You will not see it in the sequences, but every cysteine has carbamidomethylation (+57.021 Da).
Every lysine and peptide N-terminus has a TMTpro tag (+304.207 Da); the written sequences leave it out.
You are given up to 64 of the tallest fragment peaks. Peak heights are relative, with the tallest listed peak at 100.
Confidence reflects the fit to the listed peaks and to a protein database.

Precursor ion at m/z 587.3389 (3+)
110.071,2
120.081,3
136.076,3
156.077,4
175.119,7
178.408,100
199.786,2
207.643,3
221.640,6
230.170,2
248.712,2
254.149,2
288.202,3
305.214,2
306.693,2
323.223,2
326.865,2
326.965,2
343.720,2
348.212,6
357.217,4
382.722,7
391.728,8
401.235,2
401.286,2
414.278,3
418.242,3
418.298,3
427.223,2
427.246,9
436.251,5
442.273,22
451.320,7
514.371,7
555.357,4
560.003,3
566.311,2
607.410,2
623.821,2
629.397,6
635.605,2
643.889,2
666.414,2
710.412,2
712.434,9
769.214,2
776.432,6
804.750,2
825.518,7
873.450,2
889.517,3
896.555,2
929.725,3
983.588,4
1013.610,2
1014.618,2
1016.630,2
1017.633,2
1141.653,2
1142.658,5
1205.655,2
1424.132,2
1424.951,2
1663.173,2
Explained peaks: 175.119 = y1 +R, 288.202 = y2 +L, 401.286 = y3 +L, 514.371 = y4 +L, 629.397 = y5 +D, 776.432 = y6 +M(ox), 889.517 = y7 +I, 1205.655 = y11, 442.273 = b1 +H, 221.640 = b1 2+, 555.357 = b2 +I, 306.693 = b3 2+ +G, 357.217 = b4 2+ +T, 436.251 = b6 2+ +SA, 566.311 = b8 2+ +IM(ox), 623.821 = b9 2+ +D, 712.434 = y6-CH4SO, 825.518 = y7-CH4SO, 896.555 = y8-CH4SO, 983.588 = y9-CH4SO, 1141.653 = y11-CH4SO, 348.212 = b4-H2O 2+, 391.728 = b5-H2O 2+, 427.246 = b6-H2O 2+, 414.278 = a1, 110.071 = immonium H, 305.214 = tag ion
Peptide call: HIGTSAIM(ox)DLLLR (fair, 80%); or HIGTSALM(ox)DLLLR (speculative, 20%)
Measured neutral mass: 1758.995 Da

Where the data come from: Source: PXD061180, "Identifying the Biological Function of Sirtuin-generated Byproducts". Organism of origin: Homo sapiens. Recorded for this sample: strain: HCT116; material: cell lysate; extract: soluble fraction after 48-58 °C heat gradient; multiplexed treatments: water control, O-acetyl-ADP-ribose, ADP-ribose, nicotinamide, NAD, AMP (1 mM each). The digestion used trypsin. The mass spectrometer used was Orbitrap Fusion Lumos, with HCD as the fragmentation method.